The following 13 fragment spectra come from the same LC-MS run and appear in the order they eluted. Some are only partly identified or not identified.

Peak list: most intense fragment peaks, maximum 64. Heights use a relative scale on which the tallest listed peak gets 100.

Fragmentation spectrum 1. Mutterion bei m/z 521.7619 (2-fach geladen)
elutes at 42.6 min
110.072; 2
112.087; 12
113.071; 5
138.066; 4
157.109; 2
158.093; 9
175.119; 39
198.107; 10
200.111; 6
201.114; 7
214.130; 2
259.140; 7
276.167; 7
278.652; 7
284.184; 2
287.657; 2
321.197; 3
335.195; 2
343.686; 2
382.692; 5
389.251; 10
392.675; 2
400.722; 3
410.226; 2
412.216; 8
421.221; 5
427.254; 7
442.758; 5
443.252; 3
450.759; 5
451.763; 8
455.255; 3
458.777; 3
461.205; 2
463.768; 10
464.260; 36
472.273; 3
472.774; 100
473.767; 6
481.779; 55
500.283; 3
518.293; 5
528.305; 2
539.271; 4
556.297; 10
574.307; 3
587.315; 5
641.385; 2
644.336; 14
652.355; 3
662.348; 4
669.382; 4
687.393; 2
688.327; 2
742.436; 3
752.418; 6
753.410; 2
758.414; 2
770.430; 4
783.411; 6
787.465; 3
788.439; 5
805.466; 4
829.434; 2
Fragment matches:
175.12  y1 +R
276.17  y2 +T
389.25  y3 +L
518.29  y4 +E
157.11  y1-H2O
158.09  y1-NH3
259.14  y2-NH3
500.28  y4-H2O
587.32  y5-H3PO4
644.34  y6-H3PO4
427.25  b3-H3PO4
556.30  b4-H3PO4
278.65  b4-H3PO4(2+)
669.38  b5-H3PO4
335.20  b5-H3PO4(2+)
770.43  b6-H3PO4
472.77  parent-H3PO4(2+)
112.09  R-NH3 immonium
Proposed sequence: (itraq4)-RGS(ph)ELTR, near certain

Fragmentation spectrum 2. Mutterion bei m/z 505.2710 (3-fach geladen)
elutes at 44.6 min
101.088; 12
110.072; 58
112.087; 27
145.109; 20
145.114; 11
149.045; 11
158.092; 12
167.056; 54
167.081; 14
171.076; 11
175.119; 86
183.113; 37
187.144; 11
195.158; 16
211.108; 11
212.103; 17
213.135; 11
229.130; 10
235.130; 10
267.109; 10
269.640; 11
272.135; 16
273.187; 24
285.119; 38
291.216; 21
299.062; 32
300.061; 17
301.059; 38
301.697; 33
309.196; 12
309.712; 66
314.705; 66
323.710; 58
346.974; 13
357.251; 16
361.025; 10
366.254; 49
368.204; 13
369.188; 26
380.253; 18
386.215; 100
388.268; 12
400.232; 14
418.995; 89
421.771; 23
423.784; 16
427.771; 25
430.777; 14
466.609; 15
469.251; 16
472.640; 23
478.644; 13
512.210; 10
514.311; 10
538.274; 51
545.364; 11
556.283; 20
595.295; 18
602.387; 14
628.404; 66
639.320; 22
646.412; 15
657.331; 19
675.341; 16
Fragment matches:
175.12  y1 +R
386.22  y3 +PN
545.36  b3 +(itraq4)-K(itraq4)AG
273.19  b3(2+)
646.41  b4 +T
323.71  b4(2+)
380.25  b5(2+) +I
430.78  b6(2+) +T
158.09  y1-NH3
272.14  y2-NH3
368.20  y3-H2O
369.19  y3-NH3
469.25  y4-H3PO4
235.13  y4-H3PO4(2+)
556.28  y5-H3PO4
657.33  y6-H3PO4
628.40  b4-H2O
314.71  b4-H2O(2+)
421.77  b6-H2O(2+)
112.09  R-NH3 immonium
145.11  tag ion
Proposed sequence: (itraq4)-K(itraq4)AGTITST(ph)PNR, very likely

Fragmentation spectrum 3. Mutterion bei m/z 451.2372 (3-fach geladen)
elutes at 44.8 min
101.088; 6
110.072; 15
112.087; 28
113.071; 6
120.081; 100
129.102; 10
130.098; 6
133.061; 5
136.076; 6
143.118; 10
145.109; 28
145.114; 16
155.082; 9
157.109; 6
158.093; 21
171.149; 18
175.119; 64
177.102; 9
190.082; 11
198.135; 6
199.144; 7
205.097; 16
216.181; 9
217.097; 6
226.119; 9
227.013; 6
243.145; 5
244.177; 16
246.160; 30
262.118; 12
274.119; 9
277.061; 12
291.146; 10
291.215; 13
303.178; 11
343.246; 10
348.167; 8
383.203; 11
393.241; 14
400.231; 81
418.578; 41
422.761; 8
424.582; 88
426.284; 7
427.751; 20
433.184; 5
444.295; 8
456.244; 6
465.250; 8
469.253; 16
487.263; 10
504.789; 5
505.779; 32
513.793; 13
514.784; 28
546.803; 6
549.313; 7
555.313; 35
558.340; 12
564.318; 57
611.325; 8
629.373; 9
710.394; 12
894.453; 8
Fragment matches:
175.12  y1 +R
303.18  y3 +GA
400.23  y4 +P
244.18  b1 +(itraq4)-V
343.25  b2 +V
444.30  b3 +T
558.34  b4 +N
629.37  b5 +A
393.24  b6(2+) +R
157.11  y1-H2O
158.09  y1-NH3
383.20  y4-NH3
469.25  y5-H3PO4
456.24  y9-H3PO4(2+)
505.78  y10-H3PO4(2+)
426.28  b3-H2O
427.75  b7-H3PO4(2+)
504.79  b9-H3PO4(2+)
216.18  a1
418.58  parent-H3PO4(3+)
226.12  internal PGA
112.09  R-NH3 immonium
145.11  tag ion
Proposed sequence: (itraq4)-VVTNARS(ph)PGAR, near certain

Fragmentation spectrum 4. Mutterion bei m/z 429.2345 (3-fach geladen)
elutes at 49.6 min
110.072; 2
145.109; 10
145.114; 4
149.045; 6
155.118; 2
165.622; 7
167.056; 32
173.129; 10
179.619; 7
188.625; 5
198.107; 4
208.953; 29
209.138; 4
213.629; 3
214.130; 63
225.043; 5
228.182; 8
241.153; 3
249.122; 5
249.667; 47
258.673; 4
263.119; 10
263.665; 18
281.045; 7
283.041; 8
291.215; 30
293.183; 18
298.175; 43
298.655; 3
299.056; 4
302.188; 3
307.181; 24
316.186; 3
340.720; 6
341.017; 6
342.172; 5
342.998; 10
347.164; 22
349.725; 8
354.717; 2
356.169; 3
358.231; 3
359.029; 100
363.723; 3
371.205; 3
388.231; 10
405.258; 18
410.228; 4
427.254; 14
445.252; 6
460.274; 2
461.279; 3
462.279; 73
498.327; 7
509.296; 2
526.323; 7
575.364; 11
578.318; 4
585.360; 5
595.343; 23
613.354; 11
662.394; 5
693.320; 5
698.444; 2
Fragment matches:
291.22  y1 +K(itraq4)
405.26  y2 +N
462.28  y3 +G
575.36  y4 +L
662.39  y5 +S
358.23  b2 +(itraq4)-RG
179.62  b2(2+)
263.12  b3(2+) +S(ph)
356.17  b5(2+) +VS
388.23  y2-NH3
445.25  y3-NH3
427.25  b3-H3PO4
214.13  b3-H3PO4(2+)
526.32  b4-H3PO4
263.67  b4-H3PO4(2+)
613.35  b5-H3PO4
693.32  b5-H2O
307.18  b5-H3PO4(2+)
347.16  b5-H2O(2+)
363.72  b6-H3PO4(2+)
145.11  tag ion
Proposed sequence: (itraq4)-RGS(ph)VSLGNK(itraq4), near certain

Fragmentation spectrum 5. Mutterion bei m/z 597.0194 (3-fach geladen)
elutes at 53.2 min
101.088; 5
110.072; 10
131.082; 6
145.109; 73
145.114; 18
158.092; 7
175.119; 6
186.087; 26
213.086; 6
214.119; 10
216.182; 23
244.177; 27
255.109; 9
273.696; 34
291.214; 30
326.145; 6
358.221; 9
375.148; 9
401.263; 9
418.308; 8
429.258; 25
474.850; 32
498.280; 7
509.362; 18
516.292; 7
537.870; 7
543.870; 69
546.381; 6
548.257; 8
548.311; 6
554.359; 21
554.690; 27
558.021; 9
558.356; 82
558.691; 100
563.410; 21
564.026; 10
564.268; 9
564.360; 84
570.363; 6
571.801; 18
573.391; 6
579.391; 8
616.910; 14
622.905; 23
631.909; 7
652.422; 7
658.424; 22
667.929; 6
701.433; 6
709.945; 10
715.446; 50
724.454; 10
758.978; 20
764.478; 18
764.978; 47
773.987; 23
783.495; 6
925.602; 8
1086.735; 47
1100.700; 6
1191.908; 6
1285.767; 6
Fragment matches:
291.21  y1 +K(itraq4)
563.41  y2 +K(itraq4)
418.31  y3(2+) +K(itraq4)
474.85  y4(2+) +L
244.18  b1 +(itraq4)-V
358.22  b2 +N
429.26  b3 +A
516.29  b4 +S
546.38  y2-NH3
273.70  y2-NH3(2+)
509.36  y5-H3PO4(2+)
631.91  y8-H3PO4(2+)
724.45  y10-H3PO4(2+)
498.28  b4-H2O
216.18  a1
401.26  a3
564.36  parent-H3PO4(3+)
145.11  tag ion
Proposed sequence: (itraq4)-VNASASS(ph)LK(itraq4)K(itraq4)K(itraq4), very likely; else (itraq4)-VNASAS(ph)SLK(itraq4)K(itraq4)K(itraq4), long shot

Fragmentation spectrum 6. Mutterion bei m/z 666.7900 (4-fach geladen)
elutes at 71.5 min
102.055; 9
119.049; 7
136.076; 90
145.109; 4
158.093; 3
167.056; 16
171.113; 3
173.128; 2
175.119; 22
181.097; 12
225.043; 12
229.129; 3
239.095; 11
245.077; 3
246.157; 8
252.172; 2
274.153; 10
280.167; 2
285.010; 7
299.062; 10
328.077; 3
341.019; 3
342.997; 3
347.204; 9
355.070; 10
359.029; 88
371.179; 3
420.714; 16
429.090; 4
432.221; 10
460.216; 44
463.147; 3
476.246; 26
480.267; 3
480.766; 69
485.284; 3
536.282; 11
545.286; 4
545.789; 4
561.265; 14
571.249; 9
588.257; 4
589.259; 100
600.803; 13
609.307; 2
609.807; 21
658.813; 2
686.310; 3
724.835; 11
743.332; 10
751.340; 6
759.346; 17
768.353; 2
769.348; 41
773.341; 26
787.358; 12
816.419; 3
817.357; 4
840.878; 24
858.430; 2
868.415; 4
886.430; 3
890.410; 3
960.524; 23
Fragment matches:
175.12  y1 +R
246.16  y2 +A
347.20  y3 +T
476.25  y4 +E
960.52  y7 +PK(itraq4)D
480.77  y7(2+)
545.29  y8(2+) +E
609.81  y9(2+) +E
724.84  y11(2+) +DD
274.15  b1 +(itraq4)-E
460.22  b3 +GE
589.26  b4 +E
686.31  b5 +P
787.36  b6 +T
886.43  b7 +V
158.09  y1-NH3
229.13  y2-NH3
536.28  y8-H2O(2+)
600.80  y9-H2O(2+)
658.81  y10-NH3(2+)
759.35  y12-H3PO4(2+)
840.88  y13-H3PO4(2+)
890.41  y14-H3PO4(2+)
571.25  b4-H2O
769.35  b6-H2O
868.42  b7-H2O
432.22  a3
561.27  a4
858.43  a7
245.08  internal DE
485.28  internal PK(itraq4)D
102.06  E immonium
136.08  Y immonium
145.11  tag ion
545.79  y8(2+) 13C
Proposed sequence: (itraq4)-EGEEPTVYS(ph)DDEEPK(itraq4)DETAR, near certain

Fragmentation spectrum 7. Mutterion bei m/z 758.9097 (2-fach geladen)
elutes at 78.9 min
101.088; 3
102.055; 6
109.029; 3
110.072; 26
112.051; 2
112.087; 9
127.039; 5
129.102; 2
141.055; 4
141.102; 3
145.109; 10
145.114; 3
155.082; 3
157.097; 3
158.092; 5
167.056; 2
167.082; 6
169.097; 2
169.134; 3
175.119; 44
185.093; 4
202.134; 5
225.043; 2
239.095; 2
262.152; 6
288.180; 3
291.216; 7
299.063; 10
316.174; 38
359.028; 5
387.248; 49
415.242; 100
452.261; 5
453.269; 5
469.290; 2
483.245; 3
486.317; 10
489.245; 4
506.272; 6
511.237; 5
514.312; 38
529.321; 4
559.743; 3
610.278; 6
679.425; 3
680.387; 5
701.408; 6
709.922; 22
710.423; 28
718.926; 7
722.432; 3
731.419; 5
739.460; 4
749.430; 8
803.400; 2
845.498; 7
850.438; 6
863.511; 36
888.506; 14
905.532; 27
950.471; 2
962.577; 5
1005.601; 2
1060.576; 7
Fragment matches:
175.12  y1 +R
529.32  y4 +PTR
739.46  y6 +PL
202.13  b1 +(itraq4)-G
316.17  b2 +N
415.24  b3 +V
514.31  b4 +V
158.09  y1-NH3
722.43  y6-NH3
905.53  y8-H3PO4
453.27  y8-H3PO4(2+)
680.39  b6-H3PO4
288.18  a2
387.25  a3
486.32  a4
709.92  parent-H3PO4(2+)
112.09  R-NH3 immonium
145.11  tag ion
710.42  parent-H3PO4(2+) 13C
Proposed sequence: (itraq4)-GNVVPS(ph)PLPTRR, near certain

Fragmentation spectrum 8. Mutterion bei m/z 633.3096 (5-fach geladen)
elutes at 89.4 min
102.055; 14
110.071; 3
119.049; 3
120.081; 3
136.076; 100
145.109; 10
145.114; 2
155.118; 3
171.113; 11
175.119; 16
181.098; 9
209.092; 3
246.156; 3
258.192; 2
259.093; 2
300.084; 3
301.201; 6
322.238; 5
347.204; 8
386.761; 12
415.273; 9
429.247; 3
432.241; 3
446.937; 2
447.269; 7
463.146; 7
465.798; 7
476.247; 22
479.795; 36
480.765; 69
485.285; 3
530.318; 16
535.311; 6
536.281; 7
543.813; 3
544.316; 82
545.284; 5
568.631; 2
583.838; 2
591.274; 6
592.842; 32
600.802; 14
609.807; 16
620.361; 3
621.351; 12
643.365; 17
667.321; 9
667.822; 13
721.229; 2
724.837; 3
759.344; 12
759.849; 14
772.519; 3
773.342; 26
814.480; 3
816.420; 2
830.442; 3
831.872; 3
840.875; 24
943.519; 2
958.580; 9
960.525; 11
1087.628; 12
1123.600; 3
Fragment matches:
175.12  y1 +R
246.16  y2 +A
347.20  y3 +T
476.25  y4 +E
591.27  y5 +D
432.24  y6(2+) +K(itraq4)
960.53  y7 +P
480.77  y7(2+)
545.28  y8(2+) +E
609.81  y9(2+) +E
667.32  y10(2+) +D
724.84  y11(2+) +D
258.19  b1 +(itraq4)-L
322.24  b3(2+) +LK(itraq4)
772.52  b4 +E
386.76  b4(2+)
415.27  b5(2+) +G
958.58  b6 +E
479.80  b6(2+)
1087.63  b7 +E
544.32  b7(2+)
592.84  b8(2+) +P
643.37  b9(2+) +T
536.28  y8-H2O(2+)
600.80  y9-H2O(2+)
759.34  y12-H3PO4(2+)
840.88  y13-H3PO4(2+)
535.31  b7-H2O(2+)
583.84  b8-H2O(2+)
259.09  internal EE
485.29  internal PK(itraq4)D
102.06  E immonium
136.08  Y immonium
145.11  tag ion
667.82  y10(2+) 13C
759.85  y12-H3PO4(2+) 13C
Proposed sequence: (itraq4)-LLK(itraq4)EGEEPTVYS(ph)DDEEPK(itraq4)DETAR, very likely

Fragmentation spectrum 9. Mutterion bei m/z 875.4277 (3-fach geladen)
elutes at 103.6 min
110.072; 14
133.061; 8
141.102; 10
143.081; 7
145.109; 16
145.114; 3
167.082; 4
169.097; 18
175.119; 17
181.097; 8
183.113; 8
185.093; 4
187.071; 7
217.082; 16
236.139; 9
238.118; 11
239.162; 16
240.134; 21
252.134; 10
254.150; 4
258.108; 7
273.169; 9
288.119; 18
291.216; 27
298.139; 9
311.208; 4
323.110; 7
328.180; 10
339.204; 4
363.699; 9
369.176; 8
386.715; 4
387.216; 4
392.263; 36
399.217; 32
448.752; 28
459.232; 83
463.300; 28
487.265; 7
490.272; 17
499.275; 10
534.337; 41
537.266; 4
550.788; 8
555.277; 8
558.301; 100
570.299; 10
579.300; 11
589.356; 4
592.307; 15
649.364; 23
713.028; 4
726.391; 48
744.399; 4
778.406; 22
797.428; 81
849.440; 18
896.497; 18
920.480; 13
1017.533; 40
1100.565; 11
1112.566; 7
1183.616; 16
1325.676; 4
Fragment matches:
291.22  y1 +K(itraq4)
392.26  y2 +T
463.30  y3 +A
534.34  y4 +A
649.36  y5 +D
778.41  y6 +E
849.44  y7 +A
920.48  y8 +A
1017.53  y9 +P
273.17  b1 +(itraq4)-Q
459.23  b3 +AD
558.30  b4 +V
726.39  b6 +PA
797.43  b7 +A
896.50  b8 +V
1112.57  b10 +TD
1183.62  b11 +A
1325.68  b13 +AA
1100.57  y10-H3PO4
550.79  y10-H3PO4(2+)
141.10  internal PA-CO
143.08  internal AA
169.10  internal PA
187.07  internal AD
217.08  internal TD
240.13  internal PAA
258.11  internal DAA
288.12  internal TDA
339.20  internal VPAA
369.18  internal PAAE
555.28  internal PAAVTD
145.11  tag ion
Proposed sequence: (itraq4)-QADVPAAVTDAAATT(ph)PAAEDAATK(itraq4), near certain

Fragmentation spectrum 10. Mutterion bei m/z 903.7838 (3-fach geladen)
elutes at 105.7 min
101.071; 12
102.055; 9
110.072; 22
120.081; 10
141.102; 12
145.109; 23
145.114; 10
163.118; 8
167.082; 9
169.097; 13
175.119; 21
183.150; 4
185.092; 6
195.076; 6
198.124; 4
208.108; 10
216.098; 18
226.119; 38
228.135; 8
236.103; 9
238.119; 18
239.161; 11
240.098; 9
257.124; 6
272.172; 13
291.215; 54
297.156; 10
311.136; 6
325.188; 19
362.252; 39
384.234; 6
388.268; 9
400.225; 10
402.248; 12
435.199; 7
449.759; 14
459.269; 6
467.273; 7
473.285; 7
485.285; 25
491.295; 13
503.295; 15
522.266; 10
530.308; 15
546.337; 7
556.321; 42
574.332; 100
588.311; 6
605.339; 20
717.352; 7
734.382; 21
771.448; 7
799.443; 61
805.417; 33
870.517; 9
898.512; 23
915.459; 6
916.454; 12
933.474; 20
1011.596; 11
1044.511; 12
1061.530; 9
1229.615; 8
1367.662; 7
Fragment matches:
291.22  y1 +K(itraq4)
362.25  y2 +A
491.30  y3 +E
605.34  y4 +N
734.38  y5 +E
805.42  y6 +A
933.47  y7 +Q
1061.53  y8 +Q
1229.62  y10 +PA
402.25  b3 +(itraq4)-LGS
503.30  b4 +T
574.33  b5 +A
799.44  b7 +PQ
898.51  b8 +V
1011.60  b9 +L
473.29  y3-H2O
588.31  y4-NH3
717.35  y5-NH3
915.46  y7-H2O
916.45  y7-NH3
1044.51  y8-NH3
522.27  y8-H2O(2+)
384.23  b3-H2O
485.29  b4-H2O
556.32  b5-H2O
546.34  a5
771.45  a7
870.52  a8
141.10  internal AP-CO
169.10  internal AP
198.12  internal PQ-CO
216.10  internal NT
226.12  internal PQ
228.14  internal QV
257.12  internal QQ
297.16  internal APQ
325.19  internal PQV
101.07  Q immonium
102.06  E immonium
145.11  tag ion
Proposed sequence: (itraq4)-LGSTAPQVLNTSS(ph)PAQQAENEAK(itraq4), likely; else (itraq4)-LGSTAPQVLNTS(ph)SPAQQAENEAK(itraq4), long shot; else (itraq4)-LGSTAPQVLNT(ph)SSPAQQAENEAK(itraq4), long shot

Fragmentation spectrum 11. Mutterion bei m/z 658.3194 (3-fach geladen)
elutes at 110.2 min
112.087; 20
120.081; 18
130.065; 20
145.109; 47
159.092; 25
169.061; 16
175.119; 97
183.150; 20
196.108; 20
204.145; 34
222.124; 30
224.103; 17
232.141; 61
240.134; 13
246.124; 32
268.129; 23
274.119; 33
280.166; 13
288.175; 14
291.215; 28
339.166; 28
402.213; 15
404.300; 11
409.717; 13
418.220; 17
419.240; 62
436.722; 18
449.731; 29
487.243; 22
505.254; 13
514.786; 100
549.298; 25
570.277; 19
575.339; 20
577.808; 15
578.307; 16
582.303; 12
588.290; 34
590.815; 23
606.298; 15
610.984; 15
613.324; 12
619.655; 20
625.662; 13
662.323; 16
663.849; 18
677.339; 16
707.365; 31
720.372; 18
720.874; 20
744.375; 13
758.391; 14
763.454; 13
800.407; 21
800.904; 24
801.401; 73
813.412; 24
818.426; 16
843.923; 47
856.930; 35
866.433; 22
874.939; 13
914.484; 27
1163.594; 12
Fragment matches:
175.12  y1 +R
419.24  y3 +PF
575.34  y4 +R
288.18  y4(2+)
818.43  y7 +GGE
409.72  y7(2+)
514.79  y9(2+) +PL
232.14  b1 +(itraq4)-S
418.22  b2 +W
505.25  b3 +S
606.30  b4 +T
677.34  b5 +A
402.21  y3-NH3
744.38  y6-NH3
801.40  y7-NH3
914.48  y8-NH3
549.30  y10-H3PO4(2+)
487.24  b3-H2O
588.29  b4-H2O
204.15  a1
578.31  a4
625.66  parent-H3PO4(3+)
246.12  internal WS-CO
274.12  internal WS
112.09  R-NH3 immonium
120.08  F immonium
159.09  W immonium
145.11  tag ion
Proposed sequence: (itraq4)-SWSTATS(ph)PLGGERPFR, very likely

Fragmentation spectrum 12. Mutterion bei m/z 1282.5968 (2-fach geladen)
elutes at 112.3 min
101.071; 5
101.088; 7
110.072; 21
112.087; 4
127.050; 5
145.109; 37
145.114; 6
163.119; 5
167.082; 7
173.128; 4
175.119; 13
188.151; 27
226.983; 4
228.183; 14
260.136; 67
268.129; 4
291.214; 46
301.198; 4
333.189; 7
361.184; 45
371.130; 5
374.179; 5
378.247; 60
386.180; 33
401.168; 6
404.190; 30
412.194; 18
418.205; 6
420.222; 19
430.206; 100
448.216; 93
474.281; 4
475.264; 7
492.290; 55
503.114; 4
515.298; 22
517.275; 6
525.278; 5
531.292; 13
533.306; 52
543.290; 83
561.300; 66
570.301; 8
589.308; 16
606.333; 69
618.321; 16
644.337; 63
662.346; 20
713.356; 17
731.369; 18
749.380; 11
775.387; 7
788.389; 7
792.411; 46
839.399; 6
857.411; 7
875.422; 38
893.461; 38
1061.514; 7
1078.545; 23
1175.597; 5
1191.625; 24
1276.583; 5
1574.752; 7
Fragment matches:
291.21  y1 +K(itraq4)
378.25  y2 +S
492.29  y3 +N
606.33  y4 +N
792.41  y5 +W
893.46  y6 +T
1078.55  y8 +GQ
1191.63  y9 +L
260.14  b1 +(itraq4)-D
361.18  b2 +T
448.22  b3 +S
561.30  b4 +L
662.35  b5 +T
749.38  b6 +S
474.28  y3-H2O
475.26  y3-NH3
589.31  y4-NH3
775.39  y5-NH3
1061.51  y8-NH3
1574.75  y13-NH3
430.21  b3-H2O
543.29  b4-H2O
644.34  b5-H2O
731.37  b6-H2O
788.39  b7-H2O
875.42  b8-H3PO4
333.19  a2
420.22  a3
533.31  a4
401.17  internal PTSD
101.07  Q immonium
145.11  tag ion
Proposed sequence: (itraq4)-DTSLTSGS(ph)PTSDLGQTWNNSK(itraq4), very likely; else (itraq4)-DTSLTSGSPTS(ph)DLGQTWNNSK(itraq4), long shot

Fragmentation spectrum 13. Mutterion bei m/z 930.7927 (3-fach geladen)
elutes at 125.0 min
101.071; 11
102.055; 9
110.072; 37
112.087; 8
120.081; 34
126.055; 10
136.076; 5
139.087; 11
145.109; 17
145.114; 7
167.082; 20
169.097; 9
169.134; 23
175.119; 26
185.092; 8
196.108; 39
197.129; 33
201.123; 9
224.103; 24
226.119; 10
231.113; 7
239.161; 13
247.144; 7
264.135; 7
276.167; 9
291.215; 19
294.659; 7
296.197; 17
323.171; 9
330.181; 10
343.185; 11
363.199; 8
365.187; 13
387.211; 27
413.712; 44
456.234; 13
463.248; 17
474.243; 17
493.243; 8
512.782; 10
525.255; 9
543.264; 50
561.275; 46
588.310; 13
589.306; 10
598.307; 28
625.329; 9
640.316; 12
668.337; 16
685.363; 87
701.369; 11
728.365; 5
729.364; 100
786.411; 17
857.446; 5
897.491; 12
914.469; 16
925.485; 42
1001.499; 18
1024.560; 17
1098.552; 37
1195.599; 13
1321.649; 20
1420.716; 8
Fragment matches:
175.12  y1 +R
276.17  y2 +T
363.20  y3 +S
588.31  y5 +PQ
294.66  y5(2+)
685.36  y6 +P
343.19  y6(2+)
786.41  y7 +T
857.45  y8 +A
914.47  y9 +G
1001.50  y10 +S
1098.55  y11 +P
1195.60  y12 +P
598.31  y12(2+)
387.21  b4
474.24  b5 +S
561.28  b6 +S
729.36  b8 +PA
925.49  b10 +PV
1024.56  b11 +V
668.34  y6-NH3
589.31  y12-H2O(2+)
1321.65  y14-H3PO4
1420.72  y15-H3PO4
456.23  b5-H2O
543.26  b6-H2O
640.32  b7-H2O
701.37  a8
897.49  a10
167.08  internal SP-H2O
169.10  internal PA
169.13  internal PV-CO
185.09  internal SP
197.13  internal PV
201.12  internal TV
226.12  internal PQ
247.14  internal VF
296.20  internal PVV
323.17  internal PPQ
101.07  Q immonium
112.09  R-NH3 immonium
120.08  F immonium
145.11  tag ion
Proposed sequence: (itraq4)-GGGASSPAPVVFTVGS(ph)PPSGATPPQSTR, near certain

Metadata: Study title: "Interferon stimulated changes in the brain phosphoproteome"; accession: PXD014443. The sample was taken from Mus musculus. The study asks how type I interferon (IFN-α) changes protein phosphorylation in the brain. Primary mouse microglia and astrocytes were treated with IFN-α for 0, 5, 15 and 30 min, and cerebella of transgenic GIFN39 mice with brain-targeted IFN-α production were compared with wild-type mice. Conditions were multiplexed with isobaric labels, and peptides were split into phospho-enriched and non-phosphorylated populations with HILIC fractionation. Conditions of this sample: material: primary astrocytes; extract: singly phosphorylated peptides; fraction: 2. Proteolysis: trypsin. The instrument used was Q Exactive.